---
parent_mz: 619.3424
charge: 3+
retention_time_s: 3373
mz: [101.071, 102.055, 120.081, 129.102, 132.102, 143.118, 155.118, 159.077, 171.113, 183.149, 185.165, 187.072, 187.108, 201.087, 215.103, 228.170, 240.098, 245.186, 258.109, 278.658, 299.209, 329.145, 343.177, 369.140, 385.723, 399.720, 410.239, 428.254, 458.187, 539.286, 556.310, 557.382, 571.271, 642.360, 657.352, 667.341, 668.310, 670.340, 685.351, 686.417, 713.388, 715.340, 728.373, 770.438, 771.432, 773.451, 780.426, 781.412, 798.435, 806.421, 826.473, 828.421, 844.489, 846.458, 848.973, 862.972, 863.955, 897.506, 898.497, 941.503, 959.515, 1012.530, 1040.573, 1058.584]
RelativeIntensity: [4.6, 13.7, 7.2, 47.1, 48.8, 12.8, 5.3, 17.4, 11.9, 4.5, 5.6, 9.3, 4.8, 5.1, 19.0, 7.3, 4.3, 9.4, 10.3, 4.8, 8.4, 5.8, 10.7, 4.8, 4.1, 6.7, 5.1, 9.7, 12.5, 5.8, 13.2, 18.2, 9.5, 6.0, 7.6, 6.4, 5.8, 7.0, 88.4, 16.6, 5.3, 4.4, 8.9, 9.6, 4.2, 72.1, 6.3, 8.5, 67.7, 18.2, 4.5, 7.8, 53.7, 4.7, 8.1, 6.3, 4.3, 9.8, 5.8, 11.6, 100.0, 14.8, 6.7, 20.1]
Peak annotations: 101.07 [Imm-Q], 102.06 [Imm-E], 132.10 [y1], 143.12 [VA-CO internal], 159.08 [AS internal], 171.11 [VA internal], 187.07 [DA internal], 187.11 [VD-CO internal], 201.09 [AE internal], 215.10 [VD internal], 228.17 [b2], 240.10 [EQ-H2O internal], 245.19 [y2], 258.11 [EQ internal], 278.66 [b5^2], 299.21 [b3], 329.15 [AEQ internal], 343.18 [b6^2], 399.72 [b7^2], 410.24 [b4-H2O], 428.25 [b4], 458.19 [AEQE internal], 539.29 [b5-NH3], 556.31 [b5], 557.38 [y5], 657.35 [a6], 667.34 [b6-H2O], 685.35 [b6], 686.42 [y6], 728.37 [b13^2], 770.44 [a7], 773.45 [y7], 780.43 [b7-H2O], 781.41 [b7-NH3], 798.44 [b7], 806.42 [b15^2], 826.47 [y8-H2O], 844.49 [y8], 897.51 [b8], 941.50 [y9-H2O], 959.52 [y9], 1012.53 [b9], 1040.57 [y10-H2O], 1058.58 [y10]
Putative peptide: KVAEQELVDASERVGLL
Match confidence: 0.99
Competing matches: none
Bonds covered: 14 of 16
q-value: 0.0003
Residues whose order the peaks leave open: K1-V2, V14-G15

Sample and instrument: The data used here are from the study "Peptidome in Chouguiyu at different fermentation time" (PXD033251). The biological material was derived from Siniperca chuatsi. The study profiles the peptidome of Chouguiyu, a traditional fermented mandarin fish, after 0, 4 and 8 days of fermentation, with three samples per time point. It aims to identify ACE inhibitory peptides, their precursor proteins, and the microbes whose proteases may form them. Sample details: material: fermented fish (Chouguiyu); treatment: spontaneous fermentation; time: 8 days fermentation; extract: peptide extract (0.01 M HCl, ethanol deproteinised). The peptides were analyzed without enzymatic digestion. The measurements used Q Exactive HF as the mass spectrometer and HCD for fragmentation.